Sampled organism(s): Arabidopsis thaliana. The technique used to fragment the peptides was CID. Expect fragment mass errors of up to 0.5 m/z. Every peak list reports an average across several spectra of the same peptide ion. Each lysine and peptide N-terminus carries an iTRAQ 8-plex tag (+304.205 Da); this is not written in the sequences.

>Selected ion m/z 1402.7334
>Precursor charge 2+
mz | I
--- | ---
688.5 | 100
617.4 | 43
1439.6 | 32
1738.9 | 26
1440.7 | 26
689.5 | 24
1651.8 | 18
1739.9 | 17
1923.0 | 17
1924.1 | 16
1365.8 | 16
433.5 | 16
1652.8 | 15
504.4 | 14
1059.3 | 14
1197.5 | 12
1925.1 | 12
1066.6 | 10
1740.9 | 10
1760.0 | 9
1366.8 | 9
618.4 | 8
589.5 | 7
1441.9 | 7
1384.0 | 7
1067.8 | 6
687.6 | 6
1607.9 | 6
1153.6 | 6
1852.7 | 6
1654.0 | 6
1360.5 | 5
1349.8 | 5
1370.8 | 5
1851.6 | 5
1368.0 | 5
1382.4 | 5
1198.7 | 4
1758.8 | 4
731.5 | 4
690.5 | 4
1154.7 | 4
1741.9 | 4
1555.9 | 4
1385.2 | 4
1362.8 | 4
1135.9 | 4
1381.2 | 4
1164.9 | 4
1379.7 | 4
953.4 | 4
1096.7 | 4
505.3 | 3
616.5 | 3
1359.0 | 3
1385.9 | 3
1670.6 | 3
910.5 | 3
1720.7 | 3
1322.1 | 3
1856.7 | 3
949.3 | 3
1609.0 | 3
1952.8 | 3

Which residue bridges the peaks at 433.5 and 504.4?
Gap 70.9: alanine (A), residue mass 71.0.

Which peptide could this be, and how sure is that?
* QALAPPALSPDLETFMSWADAIR | 99%

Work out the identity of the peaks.
731.5 [y6], 1096.7 [y9], 1197.5 [y10], 1439.6 [y12], 1651.8 [y14], 1738.9 [y15], 1923.0 [y17], 1059.3 [y19 2+], 433.5 [b1], 504.4 [b2], 617.4 [b3], 688.5 [b4], 1066.6 [b8], 1153.6 [b9], 1365.8 [b11], 1607.9 [b13], 589.5 [a3], 505.3 [b2 13C], 618.4 [b3 13C], 689.5 [b4 13C], 1154.7 [b9 13C], 1198.7 [y10 13C], 1366.8 [b11 13C], 1440.7 [y12 13C], 1609.0 [b13 13C], 1652.8 [y14 13C], 1739.9 [y15 13C], 1924.1 [y17 13C]

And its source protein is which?
Pyruvate, phosphate dikinase 1, chloroplastic (PPDK, O23404), residues 600 to 622.